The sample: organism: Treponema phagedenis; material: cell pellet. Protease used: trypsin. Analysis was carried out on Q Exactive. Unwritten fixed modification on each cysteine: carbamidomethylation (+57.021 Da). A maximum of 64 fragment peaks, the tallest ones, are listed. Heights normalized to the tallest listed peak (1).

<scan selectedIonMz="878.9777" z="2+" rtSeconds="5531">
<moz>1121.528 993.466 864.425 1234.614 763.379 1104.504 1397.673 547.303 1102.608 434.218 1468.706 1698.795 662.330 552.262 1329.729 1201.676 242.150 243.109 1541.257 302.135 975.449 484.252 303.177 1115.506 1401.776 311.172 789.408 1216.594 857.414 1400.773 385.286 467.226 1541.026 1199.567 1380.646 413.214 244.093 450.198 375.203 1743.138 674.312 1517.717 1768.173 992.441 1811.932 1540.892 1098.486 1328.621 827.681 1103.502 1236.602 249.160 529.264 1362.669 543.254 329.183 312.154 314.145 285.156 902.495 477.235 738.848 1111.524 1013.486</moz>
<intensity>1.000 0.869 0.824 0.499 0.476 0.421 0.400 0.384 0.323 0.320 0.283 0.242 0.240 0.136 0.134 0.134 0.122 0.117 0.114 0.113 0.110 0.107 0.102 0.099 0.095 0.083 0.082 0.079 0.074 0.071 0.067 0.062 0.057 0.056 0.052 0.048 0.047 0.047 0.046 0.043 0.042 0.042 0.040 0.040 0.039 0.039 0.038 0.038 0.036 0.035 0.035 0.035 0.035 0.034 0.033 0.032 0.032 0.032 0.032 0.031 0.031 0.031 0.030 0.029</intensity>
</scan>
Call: AGDIAGAVSIIAEVDISR (fairly confident)
PTMs: none
Chemical formula: C75H129N21O27
Calculated mass: 1755.9367 Da
Share of listed intensity explained: 10%
Bonds covered: 7 of 17
From protein: Urocanate hydratase (hutU, A0A0B7GRK8)
Residues whose order the peaks leave open: A1-D3, G6-A7, S9-I10, A12-R18
Peak labels: y10 = 1102.608 | y13 = 1329.729 | y11 = 1201.676 | y14 M+1 = 1401.776 | y7 = 789.408 | y14 = 1400.773 | b6-H2O = 467.226 | b3 = 244.093 | y8 = 902.495
Probably mixed in: GLNQASTNASNGVNFIQVTEAYLQETTDIMQR (4+), giving b3 = 285.156 | y2 = 303.177 | b4 = 413.214 | y3 = 434.218 | b5 = 484.252 | y4 = 547.303 | y5 = 662.330 | y6 = 763.379 | b9 = 857.414 | y7 = 864.425 | y8 = 993.466 | b12 = 1115.506 | y9 = 1121.528 | y10 = 1234.614 | b14 = 1328.621 | y11 = 1397.673 | y12 = 1468.706 | y14 = 1698.795